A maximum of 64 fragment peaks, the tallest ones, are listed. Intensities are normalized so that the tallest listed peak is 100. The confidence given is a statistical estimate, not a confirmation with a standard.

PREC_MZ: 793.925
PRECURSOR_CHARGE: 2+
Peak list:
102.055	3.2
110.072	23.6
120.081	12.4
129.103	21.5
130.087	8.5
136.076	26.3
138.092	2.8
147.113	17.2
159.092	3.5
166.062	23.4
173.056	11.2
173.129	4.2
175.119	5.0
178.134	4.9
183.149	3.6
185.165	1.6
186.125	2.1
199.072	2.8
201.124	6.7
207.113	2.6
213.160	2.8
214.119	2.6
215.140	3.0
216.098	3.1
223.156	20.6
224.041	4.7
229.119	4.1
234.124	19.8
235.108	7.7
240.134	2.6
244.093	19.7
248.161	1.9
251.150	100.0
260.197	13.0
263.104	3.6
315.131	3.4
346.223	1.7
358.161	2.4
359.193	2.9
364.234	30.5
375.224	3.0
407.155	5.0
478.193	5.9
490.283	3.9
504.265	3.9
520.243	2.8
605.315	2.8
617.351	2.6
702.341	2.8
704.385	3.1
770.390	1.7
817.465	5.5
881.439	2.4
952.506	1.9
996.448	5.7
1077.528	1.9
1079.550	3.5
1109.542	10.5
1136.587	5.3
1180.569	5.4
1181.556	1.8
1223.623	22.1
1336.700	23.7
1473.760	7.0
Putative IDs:
1. LHLSGFDLSIEDLK - 0.99
Formula: C72H115N17O23
Explained intensity: 64%
Bonds covered: 11 of 13
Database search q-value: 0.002
Protein: Transketolase (tkt, P45694)
Protein positions: 76-89
Observed mass: 1585.835 Da
Termini: one end was not made by the enzyme
Residues the ladder does not order: G5-D7
Peaks accounted for: 147.113 [y1+] | 260.197 [y2+] | 375.224 [y3+] | 504.265 [y4+] | 617.351 [y5+] | 704.385 [y6+] | 817.465 [y7+] | 1136.587 [y10+] | 1223.623 [y11+] | 1336.700 [y12+] | 1473.760 [y13+] | 251.150 [b2+] | 364.234 [b3+] | 770.390 [b7+] | 129.103 [y1-H2O+] | 130.087 [y1-NH3+] | 346.223 [b3-H2O+] | 490.283 [b5-H2O+] | 223.156 [a2+] | 173.129 [int LS-CO] | 201.124 [int LS] | 229.119 [int DL] | 235.108 [int FD-CO] | 263.104 [int FD] | 358.161 [int IED] | 407.155 [int SGFD] | 102.055 [E immonium] | 110.072 [H immonium] | 120.081 [F immonium]

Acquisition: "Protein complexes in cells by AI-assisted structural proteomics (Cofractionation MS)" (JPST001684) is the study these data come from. The sample comes from Bacillus subtilis subsp. subtilis str. 168. Recorded for this sample: strain: 168. Peptides were generated by digestion with trypsin. The instrument was Q Exactive.